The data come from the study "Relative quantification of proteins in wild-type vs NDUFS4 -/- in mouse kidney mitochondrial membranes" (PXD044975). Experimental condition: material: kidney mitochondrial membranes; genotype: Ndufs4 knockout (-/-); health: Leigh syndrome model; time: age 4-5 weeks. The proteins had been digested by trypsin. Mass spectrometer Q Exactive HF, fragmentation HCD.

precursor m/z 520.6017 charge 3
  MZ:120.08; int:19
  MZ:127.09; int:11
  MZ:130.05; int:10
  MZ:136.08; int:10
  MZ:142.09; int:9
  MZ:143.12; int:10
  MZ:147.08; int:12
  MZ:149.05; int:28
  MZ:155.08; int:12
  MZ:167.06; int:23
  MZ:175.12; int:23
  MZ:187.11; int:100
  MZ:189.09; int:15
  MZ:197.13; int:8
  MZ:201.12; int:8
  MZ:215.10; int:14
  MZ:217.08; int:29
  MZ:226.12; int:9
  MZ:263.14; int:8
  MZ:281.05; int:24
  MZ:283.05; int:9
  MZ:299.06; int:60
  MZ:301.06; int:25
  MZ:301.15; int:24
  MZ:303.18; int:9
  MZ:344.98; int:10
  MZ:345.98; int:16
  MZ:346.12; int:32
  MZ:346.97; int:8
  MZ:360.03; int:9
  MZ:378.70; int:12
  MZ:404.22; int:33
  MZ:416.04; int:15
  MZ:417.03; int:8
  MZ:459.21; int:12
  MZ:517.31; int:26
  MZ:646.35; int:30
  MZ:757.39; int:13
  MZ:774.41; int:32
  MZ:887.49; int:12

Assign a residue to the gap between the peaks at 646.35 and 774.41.
The separation is 128.06, consistent with glutamine (Q) at residue mass 128.06.

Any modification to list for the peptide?
No, there is none to report.

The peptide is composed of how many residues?
13 amino acid residues.

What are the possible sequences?
DVSEELIQEITQR
Confidence: very high, 99%

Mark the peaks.
175.12 -> y1, 187.11 -> a2, 215.10 -> b2, 303.18 -> y2, 346.12 -> internal-SEE, 378.70 -> y6-H2O^2, 404.22 -> y3, 459.21 -> internal-SEEL, 517.31 -> y4, 646.35 -> y5, 757.39 -> y6-NH3, 774.41 -> y6, 887.49 -> y7

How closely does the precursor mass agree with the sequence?
From the calculated m/z, 520.6019, an error of -0.4 ppm follows.

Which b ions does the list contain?
b2.